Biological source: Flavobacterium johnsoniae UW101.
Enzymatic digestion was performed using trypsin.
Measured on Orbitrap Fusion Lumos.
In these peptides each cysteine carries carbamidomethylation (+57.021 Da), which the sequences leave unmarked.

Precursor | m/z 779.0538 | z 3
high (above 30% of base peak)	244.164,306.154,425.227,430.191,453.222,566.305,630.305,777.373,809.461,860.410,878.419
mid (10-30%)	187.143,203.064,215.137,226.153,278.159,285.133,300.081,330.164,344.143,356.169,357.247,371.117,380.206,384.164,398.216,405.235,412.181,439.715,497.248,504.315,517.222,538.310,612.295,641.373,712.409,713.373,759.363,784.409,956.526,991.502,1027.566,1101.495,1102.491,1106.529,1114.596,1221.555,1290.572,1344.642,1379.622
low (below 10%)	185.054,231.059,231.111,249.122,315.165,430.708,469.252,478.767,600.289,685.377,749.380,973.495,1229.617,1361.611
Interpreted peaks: y2 = 244.164, y3 = 357.247, y4 = 504.315, y5 = 641.373, y6 = 712.409, y7 = 809.461, y7++ = 405.235, y8 = 956.526, y8++ = 478.767, y9 = 1027.566, y10 = 1114.596, y11 = 1229.617, y12 = 1344.642, b3 = 315.165, b4 = 430.191, b5 = 517.222, b6 = 630.305, b7 = 777.373, b8 = 878.419, b8++ = 439.715, b9 = 991.502, b10 = 1106.529, b11 = 1221.555, b13 = 1379.622, y2-H2O = 226.153, b4-H2O = 412.181, b6-H2O = 612.295, b7-H2O = 759.363, b8-H2O = 860.410, b8-H2O++ = 430.708, b9-H2O = 973.495, b12-H2O = 1290.572, b13-H2O = 1361.611, a7 = 749.380, internal-N[+0.9840]S-H2O = 185.054, internal-TI-CO = 187.143, internal-N[+0.9840]S = 203.064, internal-TI = 215.137, internal-DD = 231.059, internal-FT-H2O = 231.111, internal-FT = 249.122, internal-HF = 285.133, internal-PAH = 306.154, internal-TID = 330.164, internal-IDD = 344.143, internal-AHF = 356.169, internal-HFL = 398.216, internal-FPAH = 453.222, internal-AHFL = 469.252, internal-PAHFL = 566.305
Candidates, best first: {"KGEN[+0.9840]SLFTIDDSAFPAHFLPK": "almost certain, 98%"}
Modified residues: deamidation on N4 | Precursor mass error: -5.8 ppm | Matched intensity: 83% | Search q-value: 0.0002 | Source protein: Glutamine cyclotransferase (Fjoh_4569, A5FB48) | Neutral mass: 2334.140 Da | Residues whose order the peaks leave open: K1-E3, P20-K21